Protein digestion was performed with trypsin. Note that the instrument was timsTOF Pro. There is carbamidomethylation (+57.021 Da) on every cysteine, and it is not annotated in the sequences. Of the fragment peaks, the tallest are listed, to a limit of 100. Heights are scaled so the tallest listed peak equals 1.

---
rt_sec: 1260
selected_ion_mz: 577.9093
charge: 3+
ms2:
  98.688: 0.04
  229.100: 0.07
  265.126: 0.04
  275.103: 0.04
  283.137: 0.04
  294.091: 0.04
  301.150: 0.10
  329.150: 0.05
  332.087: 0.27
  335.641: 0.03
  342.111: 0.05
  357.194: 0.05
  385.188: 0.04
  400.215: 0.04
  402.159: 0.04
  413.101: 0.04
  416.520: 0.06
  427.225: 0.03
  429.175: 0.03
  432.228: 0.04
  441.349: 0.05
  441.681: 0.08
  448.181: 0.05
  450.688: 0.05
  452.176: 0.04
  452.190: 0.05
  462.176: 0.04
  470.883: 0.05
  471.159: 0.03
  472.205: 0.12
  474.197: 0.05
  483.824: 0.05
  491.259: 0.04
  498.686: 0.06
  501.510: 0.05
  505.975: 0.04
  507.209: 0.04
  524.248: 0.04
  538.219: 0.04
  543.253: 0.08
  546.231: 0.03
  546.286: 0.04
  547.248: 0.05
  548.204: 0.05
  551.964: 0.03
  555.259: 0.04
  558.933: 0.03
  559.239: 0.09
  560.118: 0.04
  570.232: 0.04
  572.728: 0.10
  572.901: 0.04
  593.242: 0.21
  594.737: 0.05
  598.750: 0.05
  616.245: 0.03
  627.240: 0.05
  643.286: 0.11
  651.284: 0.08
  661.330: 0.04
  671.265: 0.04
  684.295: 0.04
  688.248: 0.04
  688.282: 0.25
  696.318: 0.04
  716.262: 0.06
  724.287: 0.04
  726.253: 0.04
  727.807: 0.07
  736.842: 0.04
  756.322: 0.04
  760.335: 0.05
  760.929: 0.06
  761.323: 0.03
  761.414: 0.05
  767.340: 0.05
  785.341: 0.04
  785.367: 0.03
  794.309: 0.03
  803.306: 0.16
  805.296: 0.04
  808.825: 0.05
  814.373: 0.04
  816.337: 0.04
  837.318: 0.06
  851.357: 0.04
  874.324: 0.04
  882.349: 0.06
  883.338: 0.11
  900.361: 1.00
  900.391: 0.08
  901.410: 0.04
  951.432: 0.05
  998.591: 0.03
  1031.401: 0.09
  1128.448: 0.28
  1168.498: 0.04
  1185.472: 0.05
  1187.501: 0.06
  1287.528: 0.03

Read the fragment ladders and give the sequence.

Precursor at m/z 577.9093 and 3+, hence neutral mass 1730.706 Da.

y series (read from the C-terminus; start 19.018, water plus a proton):
y(n) 472.205: +453.187 = an open gap
y(n) 559.239: +87.034 = S
y(n) 688.282: +129.043 = E
y(n) 803.306: +115.024 = D
y(n) 900.361: +97.055 = P
y(n) 1031.401: +131.040 = M
y(n) 1128.448: +97.047 = P
y(n) 1185.472: +57.024 = G
Mass difference, last y ion to MH+: 546.24 = an open gap

Series: b; read from: N-terminus; start: a proton (1.007):
b(n) 301.150: +300.143 = an open gap
b(n) 448.181: +147.031 = M(+15.99)
b(n) 547.248: +99.067 = V

What the steps support is {300.143}M[+15.9949]VGPMPDES{453.187}; they leave the rest open.

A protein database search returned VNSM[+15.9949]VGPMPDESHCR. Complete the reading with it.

VNS accounts for the 300.143 gap (calc. 300.143).
HC[+57.0215]R accounts for the 453.187 gap (calc. 453.191).
Peptide mass: 1730.717 Da (calculated).

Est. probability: 99%
Interpreted peaks:
- int PM, 229.100
- b3-18, 283.137
- b3, 301.150
- y5-18^2, 335.641
- int VGPM, 385.188
- y6^2, 402.159
- y7-18^2, 441.681
- b4, 448.181
- y7^2, 450.688
- y3, 472.205
- b5, 547.248
- y4, 559.239
- y10^2, 593.242
- y5-17, 671.265
- b7-17, 684.295
- y5, 688.282
- int PDESHC, 726.253
- y6, 803.306
- y7-18, 882.349
- y7-17, 883.338
- y7, 900.361
- y8, 1031.401
- y9, 1128.448
- y10, 1185.472